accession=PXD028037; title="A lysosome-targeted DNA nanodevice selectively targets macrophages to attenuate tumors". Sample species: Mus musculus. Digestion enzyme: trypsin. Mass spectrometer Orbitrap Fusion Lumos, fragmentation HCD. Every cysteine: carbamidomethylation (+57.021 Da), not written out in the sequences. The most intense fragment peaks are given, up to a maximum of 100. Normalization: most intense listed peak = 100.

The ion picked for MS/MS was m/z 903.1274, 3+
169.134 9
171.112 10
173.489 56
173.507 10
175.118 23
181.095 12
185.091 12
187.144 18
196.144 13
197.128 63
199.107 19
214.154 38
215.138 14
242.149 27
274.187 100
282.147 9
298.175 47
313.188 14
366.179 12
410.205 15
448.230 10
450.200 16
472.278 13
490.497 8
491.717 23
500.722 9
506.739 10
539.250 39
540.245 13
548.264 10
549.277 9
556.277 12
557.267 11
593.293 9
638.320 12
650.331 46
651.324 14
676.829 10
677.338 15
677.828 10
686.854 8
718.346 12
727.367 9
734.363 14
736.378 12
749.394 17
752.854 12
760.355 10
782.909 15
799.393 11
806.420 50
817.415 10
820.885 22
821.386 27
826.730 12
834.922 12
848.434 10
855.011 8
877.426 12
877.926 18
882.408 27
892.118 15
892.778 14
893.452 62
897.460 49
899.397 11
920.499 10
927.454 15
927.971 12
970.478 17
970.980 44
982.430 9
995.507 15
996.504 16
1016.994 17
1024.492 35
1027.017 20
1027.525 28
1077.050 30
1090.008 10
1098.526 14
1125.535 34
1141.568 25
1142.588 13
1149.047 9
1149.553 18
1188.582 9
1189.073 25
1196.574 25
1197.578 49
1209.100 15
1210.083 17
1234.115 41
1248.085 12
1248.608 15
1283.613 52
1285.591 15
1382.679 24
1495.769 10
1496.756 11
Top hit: QLANEVLSVLHGEQGHLYICGDVR, probability 0.90
Modified residues: only the fixed ones
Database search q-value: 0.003
Source protein: Nitric oxide synthase, inducible (Nos2, P29477)
Position in protein: 1057-1080
Species: Mus musculus
Observed mass: 2706.360 Da
Annotation: y1+ +R = 175.118 | y2+ +V = 274.187 | y7+ = 882.408 | y8+ +L = 995.507 | y14++ = 820.885 | y15++ +L = 877.426 | y17++ +SV = 970.478 | y18++ +L = 1027.017 | b2+ +QL = 242.149 | b3+ +A = 313.188 | b5+ +NE = 556.277 | y21-H2O++ = 1189.073 | b4-NH3+ = 410.205 | b5-NH3+ = 539.250 | b6-NH3+ = 638.320 | b13-H2O++ = 686.854 | b16-NH3++ = 848.434 | b22-NH3++ = 1209.100 | a2+ = 214.154 | parent-NH3+++ = 897.460 | y14++ 13C = 821.386 | y15++ 13C = 877.926 | y8+ 13C = 996.504 | y18++ 13C = 1027.525